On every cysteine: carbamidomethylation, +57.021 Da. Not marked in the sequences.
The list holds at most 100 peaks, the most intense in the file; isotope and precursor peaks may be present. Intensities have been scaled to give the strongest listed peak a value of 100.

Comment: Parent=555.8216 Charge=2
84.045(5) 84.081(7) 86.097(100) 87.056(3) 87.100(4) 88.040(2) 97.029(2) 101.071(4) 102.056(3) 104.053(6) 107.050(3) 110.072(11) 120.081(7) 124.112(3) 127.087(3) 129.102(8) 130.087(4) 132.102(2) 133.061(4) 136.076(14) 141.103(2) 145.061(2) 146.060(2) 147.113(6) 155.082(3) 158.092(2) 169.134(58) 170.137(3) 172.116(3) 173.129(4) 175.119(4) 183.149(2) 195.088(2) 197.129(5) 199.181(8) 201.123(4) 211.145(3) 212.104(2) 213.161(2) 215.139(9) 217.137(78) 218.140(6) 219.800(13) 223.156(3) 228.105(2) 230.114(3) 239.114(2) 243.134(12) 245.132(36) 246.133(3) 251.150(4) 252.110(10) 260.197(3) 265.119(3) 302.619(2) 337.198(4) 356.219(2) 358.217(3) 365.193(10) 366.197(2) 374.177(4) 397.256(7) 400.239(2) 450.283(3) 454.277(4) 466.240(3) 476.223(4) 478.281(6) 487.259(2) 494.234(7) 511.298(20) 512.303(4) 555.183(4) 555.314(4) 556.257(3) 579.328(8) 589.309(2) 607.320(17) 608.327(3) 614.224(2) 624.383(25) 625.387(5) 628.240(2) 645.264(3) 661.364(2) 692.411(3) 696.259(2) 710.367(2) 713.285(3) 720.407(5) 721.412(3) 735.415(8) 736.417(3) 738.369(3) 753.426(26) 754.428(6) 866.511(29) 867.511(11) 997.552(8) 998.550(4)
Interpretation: IMIEIGGHIK 99%
Mods: none
Molecular formula: C50H87N13O13S
Precursor error: +1.8 ppm
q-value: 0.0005
Protein match: L-lactate dehydrogenase (PF3D7_1324900, Q76NM3)
Residues: 105-114
Protein's organism: Plasmodium falciparum
Order not shown by the fragments: none
Fragment matches: 84.045 is imm E-H2O, 84.081 is imm K-NH3, 86.097 is imm L/I, 87.100 is imm L/I iso1, 102.056 is imm E, 104.053 is imm M, 110.072 is imm H, 129.102 is y1-H2O, 130.087 is y1-NH3, 147.113 is y1, 195.088 is internal GH, 215.139 is internal IE-CO, 217.137 is a2, 218.140 is a2 iso1, 223.156 is internal HI-CO, 243.134 is internal IE, 245.132 is b2, 246.133 is b2 iso1, 251.150 is internal HI, 252.110 is internal GGH, 260.197 is y2, 356.219 is internal IEI, 358.217 is b3, 365.193 is internal IGGH, 366.197 is internal IGGH iso1, 374.177 is internal MIE, 397.256 is y3, 454.277 is y4, 487.259 is b4, 511.298 is y5, 512.303 is y5 iso1, 624.383 is y6, 625.387 is y6 iso1, 735.415 is y7-H2O, 736.417 is y7-H2O iso1, 753.426 is y7, 754.428 is y7 iso1, 866.511 is y8, 867.511 is y8 iso1, 997.552 is y9, 998.550 is y9 iso1

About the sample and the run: The sample was prepared from Plasmodium falciparum 3D7. Recorded for this sample: material: parasite lysate (asexual erythrocytic stages); genotype: PfCullin-1 GFP knock-in; treatment: GFP-Trap immunoprecipitation; time: asynchronous culture; medium: RPMI 1640-albumax with human erythrocytes; extract: GFP-Trap eluate, in-gel tryptic digest. The digesting enzyme was trypsin. Data were collected with HCD fragmentation on Q Exactive HF.